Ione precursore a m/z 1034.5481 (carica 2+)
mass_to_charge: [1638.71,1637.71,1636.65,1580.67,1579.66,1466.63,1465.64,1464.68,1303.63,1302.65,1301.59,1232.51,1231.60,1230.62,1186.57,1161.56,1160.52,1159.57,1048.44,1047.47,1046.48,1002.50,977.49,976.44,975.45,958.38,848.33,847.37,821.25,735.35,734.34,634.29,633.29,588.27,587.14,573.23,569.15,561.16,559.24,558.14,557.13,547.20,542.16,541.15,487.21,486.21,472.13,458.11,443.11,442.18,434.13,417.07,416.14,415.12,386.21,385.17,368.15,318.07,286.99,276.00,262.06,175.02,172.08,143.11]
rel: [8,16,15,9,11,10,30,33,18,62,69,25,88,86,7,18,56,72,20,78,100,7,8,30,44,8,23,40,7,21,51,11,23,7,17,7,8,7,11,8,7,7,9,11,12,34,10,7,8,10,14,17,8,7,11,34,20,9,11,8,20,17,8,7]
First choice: GLFNGDYAALAQLTFTPIR - 99%
Modifications: none | Share of listed intensity explained: 73% | Cleavages seen: 15 of 18 | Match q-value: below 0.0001 | Organism: Trichodesmium erythraeum | Order taken from the database: G1-F3, P17-I18
Interpreted peaks:
- y9, 1046.48
- y11, 1230.62
- y9 isotope, 1047.47
- y10, 1159.57
- y12, 1301.59
- y12 isotope, 1302.65
- y10 isotope, 1160.52
- y6, 734.34
- y8, 975.45
- y7, 847.37
- y3, 385.17
- y4, 486.21
- y13, 1464.68
- y8 isotope, 976.44
- y13 isotope, 1465.64
- y7 isotope, 848.33
- y5, 633.29
- y6 isotope, 735.35
- y3-NH3, 368.15
- y1, 175.02
- b6-NH3, 587.14
- y15 isotope, 1637.71
- y15, 1636.65
- y4 isotope, 487.21
- y14, 1579.66
- y3 isotope, 386.21
- y5 isotope, 634.29
- b5-NH3, 472.13
- b3, 318.07
- y14 isotope, 1580.67
- y8-NH3, 958.38
- b8-NH3, 821.25
- a2, 143.11
- b6-NH3 isotope, 588.27
- b4-NH3, 415.12

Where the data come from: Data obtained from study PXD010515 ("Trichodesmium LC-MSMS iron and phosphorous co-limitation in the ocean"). Origin (species): Trichodesmium erythraeum IMS101. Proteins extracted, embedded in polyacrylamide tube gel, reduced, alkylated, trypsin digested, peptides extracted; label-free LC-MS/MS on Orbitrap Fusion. The sample: strain: IMS101. Digestion of the proteins employed trypsin. Instrument: Orbitrap Fusion. Low-resolution MS/MS; allow 0.5 m/z on fragment masses.